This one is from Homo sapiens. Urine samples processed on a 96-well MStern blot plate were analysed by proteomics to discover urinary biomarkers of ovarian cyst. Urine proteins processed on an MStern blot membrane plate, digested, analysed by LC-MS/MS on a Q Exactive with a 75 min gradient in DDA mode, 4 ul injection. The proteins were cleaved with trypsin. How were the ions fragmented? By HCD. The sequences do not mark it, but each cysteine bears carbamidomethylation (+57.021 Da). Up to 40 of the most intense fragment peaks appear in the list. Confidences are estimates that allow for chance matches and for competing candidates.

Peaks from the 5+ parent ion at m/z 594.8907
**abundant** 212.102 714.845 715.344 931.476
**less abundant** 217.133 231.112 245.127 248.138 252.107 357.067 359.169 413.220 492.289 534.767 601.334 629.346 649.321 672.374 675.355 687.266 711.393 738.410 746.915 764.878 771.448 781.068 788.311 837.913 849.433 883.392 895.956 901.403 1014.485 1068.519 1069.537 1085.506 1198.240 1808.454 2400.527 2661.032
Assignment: GGHFCGATLIAPNFVMSAAHCVANVNVR 99%
Mods: only the fixed ones
Theoretical neutral mass: 2969.4211 Da
Mass error: -1.3 ppm
Share of listed intensity explained: 69%
Protein: Neutrophil elastase (ELANE, P08246)
Residues: 51-78
Species: Homo sapiens
Observed mass: 2969.417 Da
Order not fixed by the main ion series: G1-H3, F4-A7, P12-N13, F14-V15, S17-A19, N24-R28
Peak assignments:
601.334,y5+
672.374,y6+ +A
771.448,y7+ +V
931.476,y8+ +C
1068.519,y9+ +H
534.767,y9++
649.321,y12++ +SAA
714.845,y13++ +M
837.913,y15++ +FV
252.107,b3+ +GGH
687.266,b7+
788.311,b8+ +T
901.403,b9+ +L
1014.485,b10+ +I
1085.506,b11+ +A
883.392,b9-H2O+
212.102,internal PN
359.169,internal PNF
715.344,y13++ isotope